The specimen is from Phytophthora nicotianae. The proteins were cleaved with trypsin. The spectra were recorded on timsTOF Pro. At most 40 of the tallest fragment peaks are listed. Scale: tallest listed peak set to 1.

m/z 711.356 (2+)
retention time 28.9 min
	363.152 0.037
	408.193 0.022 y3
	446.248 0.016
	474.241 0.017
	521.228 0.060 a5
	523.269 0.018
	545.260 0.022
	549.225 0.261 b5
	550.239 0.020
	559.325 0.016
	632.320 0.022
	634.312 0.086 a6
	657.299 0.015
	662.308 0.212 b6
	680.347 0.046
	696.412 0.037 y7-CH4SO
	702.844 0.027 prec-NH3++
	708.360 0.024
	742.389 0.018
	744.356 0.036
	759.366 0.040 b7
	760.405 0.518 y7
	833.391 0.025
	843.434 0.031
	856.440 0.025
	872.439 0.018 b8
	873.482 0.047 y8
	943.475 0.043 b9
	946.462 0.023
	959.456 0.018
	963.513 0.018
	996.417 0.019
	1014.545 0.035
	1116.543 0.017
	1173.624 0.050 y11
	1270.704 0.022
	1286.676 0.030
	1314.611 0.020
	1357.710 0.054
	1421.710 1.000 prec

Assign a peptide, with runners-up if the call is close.
#1 [-17.0265]-QHGGWLPLAAM[+15.9949]NK [confident, 99%]

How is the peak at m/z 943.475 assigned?
The peak at m/z 943.475 is assigned to b9, which represents the first 9 residues (QHGGWLPLA), charge 1+.

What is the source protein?
NADH dehydrogenase [ubiquinone] flavoprotein 2, mitochondrial (L914_10642, W2N6B8), residues 87 to 99 (not unique: other genes encoding it, 1).

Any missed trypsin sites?
None present.

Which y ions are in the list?
y3, y7, y8 and y11.